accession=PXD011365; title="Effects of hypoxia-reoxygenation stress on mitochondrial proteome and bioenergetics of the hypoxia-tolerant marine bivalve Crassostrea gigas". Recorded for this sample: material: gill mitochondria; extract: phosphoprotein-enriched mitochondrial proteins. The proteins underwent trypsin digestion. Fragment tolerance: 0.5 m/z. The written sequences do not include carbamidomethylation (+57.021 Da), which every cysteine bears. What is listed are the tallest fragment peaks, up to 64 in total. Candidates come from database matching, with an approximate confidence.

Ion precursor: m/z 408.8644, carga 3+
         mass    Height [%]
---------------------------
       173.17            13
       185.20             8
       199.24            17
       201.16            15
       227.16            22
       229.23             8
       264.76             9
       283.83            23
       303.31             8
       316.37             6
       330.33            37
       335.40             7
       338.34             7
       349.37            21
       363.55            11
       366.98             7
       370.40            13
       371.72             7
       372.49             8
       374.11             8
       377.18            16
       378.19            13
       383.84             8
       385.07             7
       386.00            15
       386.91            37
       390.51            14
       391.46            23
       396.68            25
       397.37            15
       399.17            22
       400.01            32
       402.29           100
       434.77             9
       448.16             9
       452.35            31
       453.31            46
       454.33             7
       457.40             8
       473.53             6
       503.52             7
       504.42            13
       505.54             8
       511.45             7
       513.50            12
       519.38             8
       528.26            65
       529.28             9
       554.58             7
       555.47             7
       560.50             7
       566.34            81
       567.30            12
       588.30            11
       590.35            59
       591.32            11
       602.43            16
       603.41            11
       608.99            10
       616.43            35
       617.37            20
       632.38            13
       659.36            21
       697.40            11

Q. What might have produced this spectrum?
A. {"RGENAMLDYR": 0.99}

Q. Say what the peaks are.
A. 229.23 [b4++] | 264.76 [b5++] | 283.83 [y4++] | 330.33 [b6++] | 338.34 [y2] | 349.37 [y5++] | 386.91 [b7++] | 453.31 [y3] | 454.33 [y3 isotope] | 457.40 [b4] | 528.26 [b5] | 529.28 [b5 isotope] | 566.34 [y4] | 567.30 [y4 isotope] | 659.36 [b6] | 697.40 [y5]